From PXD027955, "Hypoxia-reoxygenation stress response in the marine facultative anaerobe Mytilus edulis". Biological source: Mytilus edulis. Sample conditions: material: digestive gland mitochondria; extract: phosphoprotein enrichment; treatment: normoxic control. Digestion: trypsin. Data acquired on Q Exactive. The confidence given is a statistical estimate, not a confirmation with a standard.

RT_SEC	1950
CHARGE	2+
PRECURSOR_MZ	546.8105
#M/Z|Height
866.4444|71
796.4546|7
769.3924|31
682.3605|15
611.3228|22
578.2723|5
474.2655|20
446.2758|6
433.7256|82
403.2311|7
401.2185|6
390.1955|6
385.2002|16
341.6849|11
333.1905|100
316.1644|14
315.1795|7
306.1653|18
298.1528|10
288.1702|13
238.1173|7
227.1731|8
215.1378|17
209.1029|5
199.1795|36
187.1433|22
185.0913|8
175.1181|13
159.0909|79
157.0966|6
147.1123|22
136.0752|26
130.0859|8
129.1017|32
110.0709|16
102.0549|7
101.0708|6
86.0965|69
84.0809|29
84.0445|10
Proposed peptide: LLPSAHAVER
Chance of being right: 99%
Could also be: -
Modified residues: none
Chemical formula: C48H81N15O14
Theoretical neutral mass: 1091.6087 Da
Error: -2.1 ppm
Backbone bonds with an ion: 7 of 9
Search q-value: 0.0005
Taxon: Mytilus edulis
Residues whose order the peaks leave open: V8-E9
Labelled peaks: 84.0445 [Imm-E-18]; 86.0965 [Imm-L/I]; 102.0549 [Imm-E]; 110.0709 [Imm-H]; 157.0966 [internal-PS-28]; 175.1181 [y(1)]; 185.0913 [internal-PS]; 199.1795 [a(2)]; 209.1029 [internal-AH]; 227.1731 [b(2)]; 306.1653 [y(5)^2]; 341.6849 [y(6)^2]; 385.2002 [y(7)^2]; 403.2311 [y(3)]; 433.7256 [y(8)^2]; 474.2655 [y(4)]; 611.3228 [y(5)]; 682.3605 [y(6)]; 769.3924 [y(7)]; 866.4444 [y(8)]